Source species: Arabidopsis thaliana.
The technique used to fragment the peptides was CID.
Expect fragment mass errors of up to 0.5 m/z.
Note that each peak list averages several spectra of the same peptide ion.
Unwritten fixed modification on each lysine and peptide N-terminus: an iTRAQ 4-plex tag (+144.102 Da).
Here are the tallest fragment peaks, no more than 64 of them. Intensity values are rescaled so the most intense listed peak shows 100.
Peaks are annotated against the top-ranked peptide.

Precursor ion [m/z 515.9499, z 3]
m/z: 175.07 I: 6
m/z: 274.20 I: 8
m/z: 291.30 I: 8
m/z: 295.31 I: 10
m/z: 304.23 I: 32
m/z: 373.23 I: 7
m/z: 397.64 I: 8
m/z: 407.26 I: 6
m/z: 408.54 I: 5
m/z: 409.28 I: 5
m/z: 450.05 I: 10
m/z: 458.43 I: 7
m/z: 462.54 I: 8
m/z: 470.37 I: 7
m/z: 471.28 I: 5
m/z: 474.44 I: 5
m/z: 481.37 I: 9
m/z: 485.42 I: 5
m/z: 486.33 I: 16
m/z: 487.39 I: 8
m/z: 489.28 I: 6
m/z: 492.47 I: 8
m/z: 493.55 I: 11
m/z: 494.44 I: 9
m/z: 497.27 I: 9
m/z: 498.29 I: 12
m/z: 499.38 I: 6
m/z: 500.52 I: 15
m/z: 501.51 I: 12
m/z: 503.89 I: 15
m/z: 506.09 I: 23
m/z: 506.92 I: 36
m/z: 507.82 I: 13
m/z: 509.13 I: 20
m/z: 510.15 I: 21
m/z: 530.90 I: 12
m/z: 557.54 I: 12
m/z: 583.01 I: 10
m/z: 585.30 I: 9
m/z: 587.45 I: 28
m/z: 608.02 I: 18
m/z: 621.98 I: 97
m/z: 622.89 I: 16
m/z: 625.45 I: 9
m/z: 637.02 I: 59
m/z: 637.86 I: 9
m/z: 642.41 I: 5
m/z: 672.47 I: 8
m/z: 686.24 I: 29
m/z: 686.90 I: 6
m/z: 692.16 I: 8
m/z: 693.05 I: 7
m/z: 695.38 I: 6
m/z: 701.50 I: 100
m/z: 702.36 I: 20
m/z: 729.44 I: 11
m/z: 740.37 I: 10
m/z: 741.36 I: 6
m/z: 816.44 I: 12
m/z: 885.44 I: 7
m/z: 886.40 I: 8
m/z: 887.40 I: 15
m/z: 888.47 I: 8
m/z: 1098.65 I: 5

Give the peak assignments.
175.07: y1+ +R, 304.23: y2+ +E, 295.31: y4++ +RE, 409.28: y6++ +VE, 481.37: y8++ +GS, 530.90: y9++ +V, 587.45: y10++ +I, 637.02: y11++ +V, 274.20: b1+ +E, 373.23: b2+ +V, 486.33: b3+ +I, 585.30: b4+ +V, 642.41: b5+ +G, 729.44: b6+ +S, 557.54: b9++ +VER, 621.98: b10++ +E, 686.24: b11++ +E, 886.40: y7-H2O+, 470.37: b8-H2O++, 458.43: a3+, 510.15: p-H2O+++

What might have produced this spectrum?
EVIVGSVEREER
Probability correct: 99%

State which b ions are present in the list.
b1, b2, b3, b4, b5, b6, b9, b10 and b11.